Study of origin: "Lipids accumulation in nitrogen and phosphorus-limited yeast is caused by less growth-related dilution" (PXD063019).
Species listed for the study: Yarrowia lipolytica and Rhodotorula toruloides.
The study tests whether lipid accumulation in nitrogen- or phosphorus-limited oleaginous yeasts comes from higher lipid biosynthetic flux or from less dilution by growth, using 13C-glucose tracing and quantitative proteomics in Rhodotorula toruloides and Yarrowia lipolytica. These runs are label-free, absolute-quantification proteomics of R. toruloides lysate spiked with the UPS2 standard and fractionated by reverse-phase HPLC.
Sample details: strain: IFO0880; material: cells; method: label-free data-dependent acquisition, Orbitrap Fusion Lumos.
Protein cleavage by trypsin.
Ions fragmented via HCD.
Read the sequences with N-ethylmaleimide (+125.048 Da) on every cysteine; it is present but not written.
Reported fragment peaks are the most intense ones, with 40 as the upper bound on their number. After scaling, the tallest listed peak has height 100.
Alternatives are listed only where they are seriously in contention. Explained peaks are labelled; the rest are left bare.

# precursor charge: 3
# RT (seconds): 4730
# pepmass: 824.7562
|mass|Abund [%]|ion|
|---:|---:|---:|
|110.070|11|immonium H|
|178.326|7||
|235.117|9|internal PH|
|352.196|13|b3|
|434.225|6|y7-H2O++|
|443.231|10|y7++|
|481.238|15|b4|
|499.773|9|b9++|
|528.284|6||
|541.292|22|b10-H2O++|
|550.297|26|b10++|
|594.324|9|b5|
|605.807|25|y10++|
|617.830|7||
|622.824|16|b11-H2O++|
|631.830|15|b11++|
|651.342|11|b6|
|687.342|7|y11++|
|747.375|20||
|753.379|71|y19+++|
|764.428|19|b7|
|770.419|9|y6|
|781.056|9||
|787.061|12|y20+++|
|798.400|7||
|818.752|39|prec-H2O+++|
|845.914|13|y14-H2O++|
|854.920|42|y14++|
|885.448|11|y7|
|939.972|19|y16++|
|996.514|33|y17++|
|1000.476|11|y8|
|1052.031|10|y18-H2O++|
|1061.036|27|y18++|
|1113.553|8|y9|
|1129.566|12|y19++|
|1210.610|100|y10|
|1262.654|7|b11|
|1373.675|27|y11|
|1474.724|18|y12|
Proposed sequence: LTHELGIPHTYPLDDFAYLTR (prob. 99%)
Theoretical neutral mass: 2471.2485 Da
Error: -0.7 ppm
Cleavages seen: 14 of 20
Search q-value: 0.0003